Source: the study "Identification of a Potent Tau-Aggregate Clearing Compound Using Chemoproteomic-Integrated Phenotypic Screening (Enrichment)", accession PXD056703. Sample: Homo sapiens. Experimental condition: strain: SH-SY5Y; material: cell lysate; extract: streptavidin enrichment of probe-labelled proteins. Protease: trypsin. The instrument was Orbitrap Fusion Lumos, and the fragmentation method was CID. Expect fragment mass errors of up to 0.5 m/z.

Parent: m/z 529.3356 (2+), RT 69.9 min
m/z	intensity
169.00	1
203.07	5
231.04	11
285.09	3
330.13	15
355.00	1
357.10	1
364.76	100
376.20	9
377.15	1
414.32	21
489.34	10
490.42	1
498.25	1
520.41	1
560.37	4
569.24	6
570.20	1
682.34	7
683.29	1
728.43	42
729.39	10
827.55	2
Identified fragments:
y(1)	376.20
y(2)	489.34
y(3)	560.37
y(5)	728.43
y(5)++	364.76
y(6)	827.55
y(6)++	414.32
b(2)	231.04
b(3)	330.13
b(5)	498.25
b(6)	569.24
b(7)	682.34
a(2)	203.07
y(1) M+1	377.15
y(2) M+1	490.42
b(6) M+1	570.20
b(7) M+1	683.29
y(5) M+1	729.39
Rank 1: MVVPAALK(tmt) 99%
Molecular formula: C46[13C]4H89N10[15N]O11S
Share of listed intensity explained: 97%
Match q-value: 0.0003
Measured neutral mass: 1056.657 Da
Stretches of unproven order: M1-V2, P4-A5